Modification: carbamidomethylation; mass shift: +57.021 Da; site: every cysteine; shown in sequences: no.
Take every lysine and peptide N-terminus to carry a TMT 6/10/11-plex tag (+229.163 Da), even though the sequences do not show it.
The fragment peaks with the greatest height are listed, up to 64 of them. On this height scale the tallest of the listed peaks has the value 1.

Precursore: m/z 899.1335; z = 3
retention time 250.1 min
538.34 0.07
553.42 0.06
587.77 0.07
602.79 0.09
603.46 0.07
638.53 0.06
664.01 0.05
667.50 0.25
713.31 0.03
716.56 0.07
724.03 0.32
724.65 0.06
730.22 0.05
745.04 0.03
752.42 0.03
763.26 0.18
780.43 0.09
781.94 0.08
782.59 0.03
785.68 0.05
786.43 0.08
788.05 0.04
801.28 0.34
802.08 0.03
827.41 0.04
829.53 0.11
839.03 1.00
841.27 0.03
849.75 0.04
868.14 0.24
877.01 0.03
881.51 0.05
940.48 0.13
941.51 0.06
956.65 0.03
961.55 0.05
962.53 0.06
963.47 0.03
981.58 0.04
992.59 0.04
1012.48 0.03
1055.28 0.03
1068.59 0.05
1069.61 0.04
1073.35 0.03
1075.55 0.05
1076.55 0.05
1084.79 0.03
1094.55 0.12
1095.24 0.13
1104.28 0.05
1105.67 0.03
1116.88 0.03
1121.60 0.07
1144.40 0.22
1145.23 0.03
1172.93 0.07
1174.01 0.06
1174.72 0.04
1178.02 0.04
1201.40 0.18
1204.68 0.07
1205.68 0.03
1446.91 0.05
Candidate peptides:
1. LM[Oxidation]EPIYLVEIQCPEQVVGGIY | 80%
2. LMEP[Oxidation]IYLVEIQCPEQVVGGIY | 10%
Fragment annotation for the first candidate:
538.34 0.07 "?"
553.42 0.06 "?"
587.77 0.07 "?"
602.79 0.09 "?"
603.46 0.07 "?"
638.53 0.06 "?"
664.01 0.05 "?"
667.50 0.25 "b9 2+"
713.31 0.03 "?"
716.56 0.07 "b4"
724.03 0.32 "b10 2+"
724.65 0.06 "?"
730.22 0.05 "?"
745.04 0.03 "?"
752.42 0.03 "?"
763.26 0.18 "?"
780.43 0.09 "?"
781.94 0.08 "?"
782.59 0.03 "?"
785.68 0.05 "?"
786.43 0.08 "?"
788.05 0.04 "?"
801.28 0.34 "?"
802.08 0.03 "?"
827.41 0.04 "?"
829.53 0.11 "b5"
839.03 1.00 "?"
841.27 0.03 "?"
849.75 0.04 "?"
868.14 0.24 "b12 2+"
877.01 0.03 "?"
881.51 0.05 "?"
940.48 0.13 "?"
941.51 0.06 "?"
956.65 0.03 "?"
961.55 0.05 "y9"
962.53 0.06 "?"
963.47 0.03 "?"
981.58 0.04 "?"
992.59 0.04 "b6"
1012.48 0.03 "?"
1055.28 0.03 "?"
1068.59 0.05 "?"
1069.61 0.04 "?"
1073.35 0.03 "?"
1075.55 0.05 "?"
1076.55 0.05 "?"
1084.79 0.03 "?"
1094.55 0.12 "b16 2+"
1095.24 0.13 "?"
1104.28 0.05 "?"
1105.67 0.03 "b7"
1116.88 0.03 "?"
1121.60 0.07 "y10"
1144.40 0.22 "b17 2+"
1145.23 0.03 "?"
1172.93 0.07 "?"
1174.01 0.06 "?"
1174.72 0.04 "?"
1178.02 0.04 "?"
1201.40 0.18 "b19 2+"
1204.68 0.07 "b8"
1205.68 0.03 "b8 isotope"
1446.91 0.05 "b10"

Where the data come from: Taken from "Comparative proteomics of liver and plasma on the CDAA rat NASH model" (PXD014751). Species of origin: Rattus norvegicus. Conditions of this sample: strain: Han Wistar (RjHan:WI); time: 12 weeks on diet; diet: CDAA and CSAA animals mixed in one TMT plex. The peptides come from proteins digested with trypsin. The instrument in this experiment was Orbitrap Fusion Lumos; ions were fragmented by CID. The fragment scans are low resolution (about ±0.5 m/z).